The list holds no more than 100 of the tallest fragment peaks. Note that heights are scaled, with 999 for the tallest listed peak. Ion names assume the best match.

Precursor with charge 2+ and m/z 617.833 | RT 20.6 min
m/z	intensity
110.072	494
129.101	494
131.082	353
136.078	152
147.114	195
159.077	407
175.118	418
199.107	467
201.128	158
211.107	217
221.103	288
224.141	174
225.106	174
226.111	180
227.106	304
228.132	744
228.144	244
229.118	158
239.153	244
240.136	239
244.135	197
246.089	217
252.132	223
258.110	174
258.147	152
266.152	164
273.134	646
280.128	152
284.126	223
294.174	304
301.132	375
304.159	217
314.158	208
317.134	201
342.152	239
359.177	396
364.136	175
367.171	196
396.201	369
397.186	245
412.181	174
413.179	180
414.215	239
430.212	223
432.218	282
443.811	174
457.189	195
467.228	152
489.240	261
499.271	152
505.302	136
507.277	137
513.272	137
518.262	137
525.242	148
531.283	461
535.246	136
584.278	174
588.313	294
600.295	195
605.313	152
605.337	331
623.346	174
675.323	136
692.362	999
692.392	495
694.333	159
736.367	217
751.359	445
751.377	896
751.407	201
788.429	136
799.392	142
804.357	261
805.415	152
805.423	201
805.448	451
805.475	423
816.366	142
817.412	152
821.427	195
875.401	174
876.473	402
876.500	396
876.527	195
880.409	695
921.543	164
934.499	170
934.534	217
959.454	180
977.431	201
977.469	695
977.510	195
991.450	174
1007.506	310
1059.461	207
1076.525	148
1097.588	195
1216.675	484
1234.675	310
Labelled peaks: y1 175.118; b2-NH3 211.107; b2 228.132; b3-NH3 342.152; b3 359.177; b4-NH3 413.179; b4 430.212; y5-NH3 588.313; y5 605.337; y6 692.362; y7-NH3 788.429; y7 805.448; y8 876.500
Call: LNMALSSSQKR
Posterior probability: 99%
Mods: none | Molecular formula: C50H91N17O17S | Theoretical neutral mass: 1233.6500 Da | Backbone bonds with an ion: 6 of 10 | Organism: Mus musculus | Precursor neutral mass: 1233.651 Da | Residues the ladder does not order: L1-N2, S7-K10

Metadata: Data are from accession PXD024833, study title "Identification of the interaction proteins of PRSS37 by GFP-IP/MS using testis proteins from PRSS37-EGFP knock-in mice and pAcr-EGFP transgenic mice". Sample organism: Mus musculus. Sample conditions: material: testis; genotype: pAcr-EGFP transgenic; extract: anti-GFP immunoprecipitation. Peptides were generated by digestion with trypsin. Acquisition instrument: TripleTOF 5600.